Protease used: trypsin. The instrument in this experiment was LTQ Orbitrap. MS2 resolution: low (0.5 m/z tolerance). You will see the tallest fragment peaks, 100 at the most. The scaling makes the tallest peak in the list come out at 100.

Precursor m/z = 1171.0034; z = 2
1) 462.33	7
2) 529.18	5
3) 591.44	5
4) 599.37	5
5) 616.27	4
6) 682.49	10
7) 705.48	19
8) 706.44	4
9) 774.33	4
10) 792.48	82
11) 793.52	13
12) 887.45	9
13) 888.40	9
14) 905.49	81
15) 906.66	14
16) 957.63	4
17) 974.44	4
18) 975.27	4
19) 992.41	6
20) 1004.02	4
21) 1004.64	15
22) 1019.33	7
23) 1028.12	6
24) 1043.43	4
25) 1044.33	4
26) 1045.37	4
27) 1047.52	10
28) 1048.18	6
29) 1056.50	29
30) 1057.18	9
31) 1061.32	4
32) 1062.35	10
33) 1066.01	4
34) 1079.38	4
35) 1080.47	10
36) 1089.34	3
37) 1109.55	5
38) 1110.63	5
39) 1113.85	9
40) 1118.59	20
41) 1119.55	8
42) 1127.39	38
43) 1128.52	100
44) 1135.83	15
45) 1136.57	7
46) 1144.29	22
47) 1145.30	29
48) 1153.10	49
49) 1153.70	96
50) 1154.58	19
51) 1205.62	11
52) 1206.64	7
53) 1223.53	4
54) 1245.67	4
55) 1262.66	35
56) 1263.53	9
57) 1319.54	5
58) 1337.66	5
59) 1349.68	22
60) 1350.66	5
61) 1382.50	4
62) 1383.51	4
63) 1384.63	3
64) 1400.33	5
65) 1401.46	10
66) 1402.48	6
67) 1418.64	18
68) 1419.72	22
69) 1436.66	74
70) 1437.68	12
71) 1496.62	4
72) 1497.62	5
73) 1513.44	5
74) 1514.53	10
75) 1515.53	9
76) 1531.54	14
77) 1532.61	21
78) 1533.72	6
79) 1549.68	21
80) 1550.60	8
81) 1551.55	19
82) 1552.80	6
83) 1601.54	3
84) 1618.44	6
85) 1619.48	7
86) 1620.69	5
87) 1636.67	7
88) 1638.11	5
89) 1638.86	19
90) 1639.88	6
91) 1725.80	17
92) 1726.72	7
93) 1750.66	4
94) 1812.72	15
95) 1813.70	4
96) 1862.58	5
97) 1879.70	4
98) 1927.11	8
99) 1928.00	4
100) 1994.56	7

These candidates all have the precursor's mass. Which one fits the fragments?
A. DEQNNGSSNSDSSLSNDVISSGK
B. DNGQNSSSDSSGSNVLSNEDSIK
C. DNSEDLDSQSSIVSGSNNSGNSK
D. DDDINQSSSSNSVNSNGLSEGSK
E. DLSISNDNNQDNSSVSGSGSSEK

It is B, DNGQNSSSDSSGSNVLSNEDSIK. A count of matched b and y ions gives 5 for A, 31 for B, 5 for C, 4 for D and 2 for E.

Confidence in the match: 99%
Peaks accounted for: 462.33 is y4, 529.18 is b5, 591.44 is y5, 599.37 is b6-17, 616.27 is b6, 705.48 is y6, 706.44 is y6 M+1, 774.33 is y7-18, 792.48 is y7, 793.52 is y7 M+1, 887.45 is b9-18 or y8-18, 888.40 is b9-17 or y8-17, 905.49 is y8 or b9, 974.44 is b10-18, 975.27 is b10-17, 992.41 is b10, 1004.64 is y9, 1028.12 is y20^2, 1047.52 is y21-18^2, 1056.50 is y21^2, 1061.32 is b11-18, 1062.35 is b11-17, 1079.38 is b11, 1113.85 is y22^2, 1118.59 is y10, 1136.57 is b12, 1205.62 is y11, 1206.64 is y11 M+1, 1223.53 is b13, 1245.67 is y12-17, 1262.66 is y12, 1263.53 is y12 M+1, 1319.54 is b14-18, 1337.66 is b14, 1349.68 is y13, 1350.66 is y13 M+1, 1418.64 is b15-18 or y14-18, 1419.72 is y14-17 or b15-17, 1436.66 is y14, 1437.68 is y14 M+1, 1531.54 is b16-18, 1532.61 is b16-17, 1549.68 is b16, 1550.60 is b16 M+1, 1551.55 is y15, 1636.67 is b17, 1638.86 is y16, 1639.88 is y16 M+1, 1725.80 is y17, 1726.72 is y17 M+1, 1750.66 is b18, 1812.72 is y18, 1813.70 is y18 M+1, 1879.70 is b19